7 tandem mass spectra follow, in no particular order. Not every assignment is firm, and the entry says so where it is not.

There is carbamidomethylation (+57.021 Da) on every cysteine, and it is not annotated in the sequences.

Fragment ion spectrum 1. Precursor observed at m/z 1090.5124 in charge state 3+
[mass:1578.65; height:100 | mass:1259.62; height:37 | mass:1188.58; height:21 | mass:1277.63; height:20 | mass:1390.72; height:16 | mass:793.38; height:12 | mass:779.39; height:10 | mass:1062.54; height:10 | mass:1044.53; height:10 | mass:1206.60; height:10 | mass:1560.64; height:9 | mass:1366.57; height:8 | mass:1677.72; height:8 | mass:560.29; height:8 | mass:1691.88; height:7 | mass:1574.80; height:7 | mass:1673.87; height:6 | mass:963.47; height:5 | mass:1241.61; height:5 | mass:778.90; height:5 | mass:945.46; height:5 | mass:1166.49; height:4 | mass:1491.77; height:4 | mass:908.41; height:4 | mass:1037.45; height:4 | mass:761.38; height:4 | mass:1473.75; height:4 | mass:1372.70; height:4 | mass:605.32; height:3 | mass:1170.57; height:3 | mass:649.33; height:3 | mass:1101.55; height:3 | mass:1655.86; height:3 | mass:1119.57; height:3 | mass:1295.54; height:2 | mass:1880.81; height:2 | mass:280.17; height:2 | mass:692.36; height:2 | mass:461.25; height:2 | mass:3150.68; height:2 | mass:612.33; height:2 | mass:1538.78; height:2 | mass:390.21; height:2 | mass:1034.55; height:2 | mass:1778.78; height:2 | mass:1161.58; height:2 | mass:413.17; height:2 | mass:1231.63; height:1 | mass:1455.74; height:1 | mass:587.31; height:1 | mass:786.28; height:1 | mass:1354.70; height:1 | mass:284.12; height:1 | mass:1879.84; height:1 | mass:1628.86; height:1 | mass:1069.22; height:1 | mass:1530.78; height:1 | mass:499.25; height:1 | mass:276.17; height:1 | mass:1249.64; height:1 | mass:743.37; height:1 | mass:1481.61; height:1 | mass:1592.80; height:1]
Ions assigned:
y2: 276.17
internal PDA: 284.12
y3: 390.21
internal PDAE: 413.17
y4: 461.25
internal PSVGSA: 499.25
b9++: 560.29
b3-H2O: 587.31
b3: 605.32
y6: 649.33
b4: 692.36
b5-H2O: 761.38
b5: 779.39
y8: 793.38
y9: 908.41
b7-H2O: 945.46
b7: 963.47
a8: 1034.55
y10: 1037.45
b8-H2O: 1044.53
b8: 1062.54
b9-H2O: 1101.55
b9: 1119.57
y11: 1166.49
b10-H2O: 1188.58
b10: 1206.60
a11: 1249.64
b11-H2O: 1259.62
b11: 1277.63
y12: 1295.54
y13: 1366.57
b12-H2O: 1372.70
b12: 1390.72
b13-H2O: 1473.75
y14: 1481.61
b13: 1491.77
y15-H2O: 1560.64
b14-H2O: 1574.80
y15: 1578.65
b14: 1592.80
b15-H2O: 1673.87
y16: 1677.72
b15: 1691.88
y17: 1778.78
What it could be:
- HIK(bio)SSPSVGSALTTVPDAEEEDGSSTANTR (90%)
Calculated mass: 3268.5154 Da | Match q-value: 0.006

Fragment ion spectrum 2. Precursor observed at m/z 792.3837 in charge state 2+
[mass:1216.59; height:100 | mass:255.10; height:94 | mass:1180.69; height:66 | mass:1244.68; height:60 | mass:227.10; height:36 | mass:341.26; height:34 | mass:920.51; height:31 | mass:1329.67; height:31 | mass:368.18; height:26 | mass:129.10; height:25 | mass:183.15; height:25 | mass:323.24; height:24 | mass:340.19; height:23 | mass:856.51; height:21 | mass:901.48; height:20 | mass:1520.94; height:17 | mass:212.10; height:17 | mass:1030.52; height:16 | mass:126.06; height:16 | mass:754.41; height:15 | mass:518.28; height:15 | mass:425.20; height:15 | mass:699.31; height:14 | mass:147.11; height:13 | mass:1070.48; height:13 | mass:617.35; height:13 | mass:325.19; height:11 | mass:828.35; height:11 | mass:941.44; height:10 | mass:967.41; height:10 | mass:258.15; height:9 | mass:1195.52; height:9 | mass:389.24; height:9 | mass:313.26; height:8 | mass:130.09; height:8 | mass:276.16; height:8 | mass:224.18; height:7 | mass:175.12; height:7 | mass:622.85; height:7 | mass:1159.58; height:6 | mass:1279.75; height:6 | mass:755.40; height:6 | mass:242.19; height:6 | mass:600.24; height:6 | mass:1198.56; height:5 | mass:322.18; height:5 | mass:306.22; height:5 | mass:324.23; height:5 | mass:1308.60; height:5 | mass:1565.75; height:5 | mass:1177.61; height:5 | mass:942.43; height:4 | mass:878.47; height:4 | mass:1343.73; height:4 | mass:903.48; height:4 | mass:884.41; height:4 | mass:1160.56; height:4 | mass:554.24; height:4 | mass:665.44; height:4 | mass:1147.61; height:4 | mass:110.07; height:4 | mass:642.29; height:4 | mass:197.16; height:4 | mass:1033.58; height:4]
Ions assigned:
immonium H: 110.07
y1-H2O: 129.10
y1-NH3: 130.09
y1: 147.11
y2-H2O: 258.15
y2: 276.16
y3: 389.24
y4: 518.28
b9: 1195.52
b10: 1308.60
What it could be:
- HERDRN(deam)AWEIEK (35%)
- none of these (65%)

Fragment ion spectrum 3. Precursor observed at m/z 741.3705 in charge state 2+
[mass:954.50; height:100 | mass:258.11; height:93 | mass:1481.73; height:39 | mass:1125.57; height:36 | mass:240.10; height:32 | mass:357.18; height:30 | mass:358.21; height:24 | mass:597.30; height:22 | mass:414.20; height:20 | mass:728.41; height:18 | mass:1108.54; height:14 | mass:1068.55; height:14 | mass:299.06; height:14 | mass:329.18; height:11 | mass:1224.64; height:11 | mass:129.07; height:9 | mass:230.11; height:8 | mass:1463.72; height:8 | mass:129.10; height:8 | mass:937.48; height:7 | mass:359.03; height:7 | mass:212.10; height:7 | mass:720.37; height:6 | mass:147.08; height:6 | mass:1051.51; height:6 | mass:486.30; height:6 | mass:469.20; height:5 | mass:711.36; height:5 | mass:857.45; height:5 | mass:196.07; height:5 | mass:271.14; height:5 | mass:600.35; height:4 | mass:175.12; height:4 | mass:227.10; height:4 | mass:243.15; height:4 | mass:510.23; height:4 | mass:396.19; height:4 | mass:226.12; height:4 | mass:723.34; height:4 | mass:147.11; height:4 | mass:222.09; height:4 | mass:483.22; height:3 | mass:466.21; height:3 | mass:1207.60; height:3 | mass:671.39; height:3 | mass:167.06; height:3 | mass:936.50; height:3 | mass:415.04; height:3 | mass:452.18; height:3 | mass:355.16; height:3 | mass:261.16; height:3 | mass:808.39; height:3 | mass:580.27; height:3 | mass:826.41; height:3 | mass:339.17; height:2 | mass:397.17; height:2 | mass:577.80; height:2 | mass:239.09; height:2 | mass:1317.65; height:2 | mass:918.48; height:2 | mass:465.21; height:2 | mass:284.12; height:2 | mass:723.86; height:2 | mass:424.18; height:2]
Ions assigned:
internal GA: 129.07
y1-H2O: 129.10
y1: 147.11
internal NP: 212.10
internal PE: 227.10
a2: 230.11
b2-H2O: 240.10
y2-H2O: 243.15
b2: 258.11
y2: 261.16
internal VGN: 271.14
internal PEG: 284.12
a3: 329.18
b3-H2O: 339.17
internal PEGA: 355.16
b3: 357.18
y3: 358.21
b4-H2O: 396.19
b4-NH3: 397.17
b4: 414.20
y4: 486.30
b5-H2O: 510.23
internal PEGANK: 597.30
y5: 600.35
y6: 671.39
y7: 728.41
y8: 857.45
y9-H2O: 936.50
y9-NH3: 937.48
y9: 954.50
y10-NH3: 1051.51
y10: 1068.55
y11-NH3: 1108.54
y11: 1125.57
y12: 1224.64
prec: 1481.73
What it could be:
- (fo)-TQVGNPEGANKPNK (80%)
- T(fo)QVGNPEGANKPNK (5%)
Positional isomers that this scan does not fully resolve.

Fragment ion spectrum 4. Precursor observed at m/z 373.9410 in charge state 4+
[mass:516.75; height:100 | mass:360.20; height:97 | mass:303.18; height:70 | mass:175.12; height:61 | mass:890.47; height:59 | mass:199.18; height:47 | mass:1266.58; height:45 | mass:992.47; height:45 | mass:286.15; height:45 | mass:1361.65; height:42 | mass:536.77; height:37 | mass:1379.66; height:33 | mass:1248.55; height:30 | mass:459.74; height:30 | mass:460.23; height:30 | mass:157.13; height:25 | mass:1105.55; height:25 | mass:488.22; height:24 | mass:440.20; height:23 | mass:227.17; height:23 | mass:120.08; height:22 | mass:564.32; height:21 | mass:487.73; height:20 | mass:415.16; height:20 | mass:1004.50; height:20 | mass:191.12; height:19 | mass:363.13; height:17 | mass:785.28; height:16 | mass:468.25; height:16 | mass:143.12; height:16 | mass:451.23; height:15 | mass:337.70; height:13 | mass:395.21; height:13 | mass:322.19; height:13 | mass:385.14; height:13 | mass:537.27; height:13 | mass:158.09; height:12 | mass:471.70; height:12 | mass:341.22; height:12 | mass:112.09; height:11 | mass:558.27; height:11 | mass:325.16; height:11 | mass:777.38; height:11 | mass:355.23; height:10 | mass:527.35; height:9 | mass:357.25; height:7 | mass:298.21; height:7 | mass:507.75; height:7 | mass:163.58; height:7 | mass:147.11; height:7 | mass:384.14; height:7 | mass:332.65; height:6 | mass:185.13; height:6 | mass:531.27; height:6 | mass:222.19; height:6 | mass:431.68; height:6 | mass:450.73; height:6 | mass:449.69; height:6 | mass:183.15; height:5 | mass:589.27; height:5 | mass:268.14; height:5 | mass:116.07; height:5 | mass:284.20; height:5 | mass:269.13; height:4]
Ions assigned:
immonium R-NH3: 112.09
internal LA-CO: 157.13
y1-NH3: 158.09
y1: 175.12
internal LA: 185.13
a2: 199.18
b2: 227.17
internal LAV: 284.20
y2-NH3: 286.15
b3: 298.21
y2: 303.18
internal LAVG: 341.22
y3: 360.20
y6-NH3++: 363.13
y7++: 415.16
y8++: 471.70
y5-NH3: 558.27
y11-H2O++: 589.27
y12: 1266.58
y13-H2O: 1361.65
y13: 1379.66
What it could be:
- LLAVGPLSENTGQR and a calcium ion in place of two protons (+37.947 Da), position not fixed by the fragments (90%)

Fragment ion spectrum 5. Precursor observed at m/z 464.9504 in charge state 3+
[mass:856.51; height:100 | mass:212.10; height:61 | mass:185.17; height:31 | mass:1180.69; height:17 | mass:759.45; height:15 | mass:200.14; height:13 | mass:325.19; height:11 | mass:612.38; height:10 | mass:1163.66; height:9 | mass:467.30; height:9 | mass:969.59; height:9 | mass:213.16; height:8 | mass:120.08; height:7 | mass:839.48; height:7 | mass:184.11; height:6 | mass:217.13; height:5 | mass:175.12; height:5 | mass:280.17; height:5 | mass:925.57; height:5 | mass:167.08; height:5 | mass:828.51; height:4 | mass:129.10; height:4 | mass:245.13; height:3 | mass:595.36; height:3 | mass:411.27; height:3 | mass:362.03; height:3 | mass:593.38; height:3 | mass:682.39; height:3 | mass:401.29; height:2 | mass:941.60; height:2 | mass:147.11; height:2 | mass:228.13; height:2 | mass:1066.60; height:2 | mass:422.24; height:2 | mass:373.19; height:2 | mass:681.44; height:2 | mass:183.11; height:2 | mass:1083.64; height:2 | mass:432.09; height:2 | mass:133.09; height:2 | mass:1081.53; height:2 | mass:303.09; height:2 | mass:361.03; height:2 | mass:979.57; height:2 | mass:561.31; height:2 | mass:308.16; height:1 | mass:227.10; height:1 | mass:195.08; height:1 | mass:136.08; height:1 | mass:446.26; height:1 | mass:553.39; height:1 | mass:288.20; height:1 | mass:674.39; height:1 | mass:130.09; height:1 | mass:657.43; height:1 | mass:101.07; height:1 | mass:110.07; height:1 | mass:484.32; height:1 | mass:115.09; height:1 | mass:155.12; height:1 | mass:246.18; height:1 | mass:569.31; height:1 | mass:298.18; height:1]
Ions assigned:
immonium Q: 101.07
y1: 175.12
internal PN-CO: 184.11
a2: 185.17
internal NI-CO: 200.14
internal PN: 212.10
b2: 213.16
internal NI: 228.13
y2: 288.20
internal PNI: 325.19
internal QML: 373.19
y3: 401.29
internal PNIP: 422.24
internal PVQML: 569.31
internal PVQMLL: 682.39
y6: 759.45
y7-NH3: 839.48
y7: 856.51
y8: 969.59
y9-NH3: 1066.60
y9: 1083.64
y10-NH3: 1163.66
y10: 1180.69
What it could be:
- LVPNIPVQMLLR (75%)
- none of these (25%)

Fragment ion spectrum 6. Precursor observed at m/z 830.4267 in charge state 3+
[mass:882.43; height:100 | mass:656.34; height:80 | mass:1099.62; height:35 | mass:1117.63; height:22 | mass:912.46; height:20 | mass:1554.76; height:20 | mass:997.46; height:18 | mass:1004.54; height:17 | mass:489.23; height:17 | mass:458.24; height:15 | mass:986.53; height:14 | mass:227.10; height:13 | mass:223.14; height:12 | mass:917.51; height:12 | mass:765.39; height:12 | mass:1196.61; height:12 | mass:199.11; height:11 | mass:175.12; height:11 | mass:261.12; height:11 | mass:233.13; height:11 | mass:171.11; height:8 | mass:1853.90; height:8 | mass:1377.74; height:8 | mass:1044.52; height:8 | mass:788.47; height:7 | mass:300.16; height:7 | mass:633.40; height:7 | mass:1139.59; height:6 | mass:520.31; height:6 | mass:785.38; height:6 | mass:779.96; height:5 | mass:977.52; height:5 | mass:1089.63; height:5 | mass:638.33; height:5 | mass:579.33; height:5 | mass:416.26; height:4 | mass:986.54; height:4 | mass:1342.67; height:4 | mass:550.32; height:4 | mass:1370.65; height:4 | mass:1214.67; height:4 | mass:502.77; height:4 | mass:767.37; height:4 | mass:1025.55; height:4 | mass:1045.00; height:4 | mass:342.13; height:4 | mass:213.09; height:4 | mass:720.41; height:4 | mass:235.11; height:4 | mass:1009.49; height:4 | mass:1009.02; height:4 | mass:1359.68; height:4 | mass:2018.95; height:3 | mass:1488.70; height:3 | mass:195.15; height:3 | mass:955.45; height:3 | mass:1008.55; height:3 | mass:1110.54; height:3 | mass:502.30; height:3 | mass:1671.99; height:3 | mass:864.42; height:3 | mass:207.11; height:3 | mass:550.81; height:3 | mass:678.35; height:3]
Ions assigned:
y1: 175.12
internal DPE: 342.13
y4: 458.24
internal PYID: 489.23
y6-H2O: 638.33
y6: 656.34
y7-H2O: 767.37
y7: 785.38
y8-H2O: 864.42
y8: 882.43
y9: 997.46
y10: 1110.54
y12: 1370.65
What it could be:
- PLITTIHE(me)SLPYIDPEPTPADR (35%)
- none of these (65%)

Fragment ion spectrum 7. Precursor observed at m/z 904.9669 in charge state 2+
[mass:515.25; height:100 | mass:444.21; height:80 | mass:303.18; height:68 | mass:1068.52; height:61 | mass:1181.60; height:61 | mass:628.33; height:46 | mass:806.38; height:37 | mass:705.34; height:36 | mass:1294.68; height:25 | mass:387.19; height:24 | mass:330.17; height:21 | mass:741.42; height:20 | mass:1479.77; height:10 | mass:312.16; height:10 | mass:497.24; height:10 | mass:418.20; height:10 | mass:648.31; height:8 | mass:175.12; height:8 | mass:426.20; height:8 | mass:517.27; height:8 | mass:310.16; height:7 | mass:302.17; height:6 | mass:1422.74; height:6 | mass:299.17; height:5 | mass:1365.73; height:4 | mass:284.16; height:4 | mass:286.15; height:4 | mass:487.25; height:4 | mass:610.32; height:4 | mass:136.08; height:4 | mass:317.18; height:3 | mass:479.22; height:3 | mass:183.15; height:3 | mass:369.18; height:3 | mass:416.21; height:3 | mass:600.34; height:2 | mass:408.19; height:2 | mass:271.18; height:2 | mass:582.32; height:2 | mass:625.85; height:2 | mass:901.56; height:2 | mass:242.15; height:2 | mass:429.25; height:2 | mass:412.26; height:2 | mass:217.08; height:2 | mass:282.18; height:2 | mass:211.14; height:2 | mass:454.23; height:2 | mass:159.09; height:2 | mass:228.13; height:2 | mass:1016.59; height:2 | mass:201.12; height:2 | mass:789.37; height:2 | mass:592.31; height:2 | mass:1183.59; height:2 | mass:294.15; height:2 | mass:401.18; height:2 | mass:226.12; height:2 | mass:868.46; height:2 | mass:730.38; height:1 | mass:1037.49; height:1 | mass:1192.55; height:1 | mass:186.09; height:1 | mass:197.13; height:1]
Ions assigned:
immonium Y: 136.08
y1: 175.12
internal GGA: 186.09
internal VT: 201.12
b2: 217.08
internal LGG: 228.13
internal GAI: 242.15
y2-NH3: 286.15
internal LGGA: 299.17
a3: 302.17
y2: 303.18
b3-H2O: 312.16
b3: 330.17
b4-H2O: 369.18
b4: 387.19
y3-NH3: 401.18
a5: 416.21
y3: 418.20
b5-H2O: 426.20
b5: 444.21
a6: 487.25
b6-H2O: 497.24
b6: 515.25
y4: 517.27
a7: 600.34
b7-H2O: 610.32
b7: 628.33
y5: 648.31
y6: 705.34
b8: 741.42
y7: 806.38
y9: 1068.52
y10: 1181.60
y11: 1294.68
y12: 1365.73
y13: 1422.74
y14: 1479.77
What it could be:
- (fo)-STLGGAILYVTGMVDQR (80%)
- S(fo)TLGGAILYVTGMVDQR (5%)
- none of these (15%)
Positional isomers that this scan does not fully resolve.

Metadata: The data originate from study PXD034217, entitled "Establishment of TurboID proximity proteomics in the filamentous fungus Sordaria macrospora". Source organism: Sordaria macrospora. Mycelium ground in liquid nitrogen, lysed, SDS-denatured; biotinylated proteins enriched on Strep-Tactin Sepharose, short SDS-PAGE, in-gel trypsin digest, C18 StageTips; nanoLC C18 50 cm, Q Exactive HF, HCD, label-free quantification (MaxQuant). Digest: trypsin. The instrument in this experiment was Q Exactive HF. These are deconvoluted peaks, so an ion of higher charge, the precursor included, can appear at its 1+ m/z.